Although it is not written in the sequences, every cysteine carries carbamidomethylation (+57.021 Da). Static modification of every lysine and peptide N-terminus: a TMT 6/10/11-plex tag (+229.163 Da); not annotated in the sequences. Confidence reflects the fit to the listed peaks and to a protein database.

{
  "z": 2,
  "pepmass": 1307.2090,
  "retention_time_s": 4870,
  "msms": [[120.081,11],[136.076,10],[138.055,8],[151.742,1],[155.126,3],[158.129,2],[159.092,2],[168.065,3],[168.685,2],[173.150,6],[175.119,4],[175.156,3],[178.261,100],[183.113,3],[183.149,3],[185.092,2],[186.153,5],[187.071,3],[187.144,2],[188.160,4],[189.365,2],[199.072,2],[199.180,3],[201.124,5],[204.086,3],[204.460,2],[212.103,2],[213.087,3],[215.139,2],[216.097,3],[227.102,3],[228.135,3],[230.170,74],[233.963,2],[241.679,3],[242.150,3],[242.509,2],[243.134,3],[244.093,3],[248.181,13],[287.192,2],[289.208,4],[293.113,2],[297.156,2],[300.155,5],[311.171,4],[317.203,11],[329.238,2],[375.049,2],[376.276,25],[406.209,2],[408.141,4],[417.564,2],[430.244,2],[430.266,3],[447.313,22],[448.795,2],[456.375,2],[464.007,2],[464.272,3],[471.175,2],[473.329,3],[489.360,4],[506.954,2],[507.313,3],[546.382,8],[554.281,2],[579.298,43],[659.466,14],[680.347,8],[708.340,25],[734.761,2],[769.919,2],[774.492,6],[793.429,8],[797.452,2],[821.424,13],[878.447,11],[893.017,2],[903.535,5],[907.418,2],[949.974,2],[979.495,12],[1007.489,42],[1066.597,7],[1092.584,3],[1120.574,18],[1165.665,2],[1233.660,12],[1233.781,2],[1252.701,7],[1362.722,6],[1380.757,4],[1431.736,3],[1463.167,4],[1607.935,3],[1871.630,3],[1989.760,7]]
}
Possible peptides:
- SFDELGEIIQSVYEDLVAK 0.99
PTMs: only the fixed ones | Molecular formula: C113[13C]8H191N23[15N]2O38 | Bond coverage: 18 of 18 | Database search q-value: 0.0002 | Observed mass: 2612.403 Da | Stretches of unproven order: none
Identified fragments:
230.170 → cleaved tag
579.298 → b3
1007.489 → b7
376.276 → y1
708.340 → b4
447.313 → y2
1120.574 → b8
659.466 → y4
821.424 → b5
979.495 → a7
1233.660 → b9
120.081 → immonium F
317.203 → b1
878.447 → b6
136.076 → immonium Y
546.382 → y3
680.347 → a4
793.429 → a5
1252.701 → y9
1066.597 → y7
774.492 → y5
300.155 → internal ELG
903.535 → y6
289.208 → a1
408.141 → internal YED
1380.757 → y10
464.272 → b2
1092.584 → a8
242.150 → internal IQ
243.134 → internal EL
216.097 → internal QS
187.071 → internal GE
1165.665 → y8
215.139 → internal EL-CO
293.113 → internal YE

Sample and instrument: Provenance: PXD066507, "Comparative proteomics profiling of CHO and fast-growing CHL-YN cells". This one is from Cricetulus griseus. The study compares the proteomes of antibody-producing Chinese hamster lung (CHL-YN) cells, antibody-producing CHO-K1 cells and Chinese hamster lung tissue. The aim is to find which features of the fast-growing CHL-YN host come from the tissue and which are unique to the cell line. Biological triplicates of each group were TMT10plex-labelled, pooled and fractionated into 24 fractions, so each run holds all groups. Enzyme: trypsin. Instrument: Orbitrap Fusion Lumos, HCD.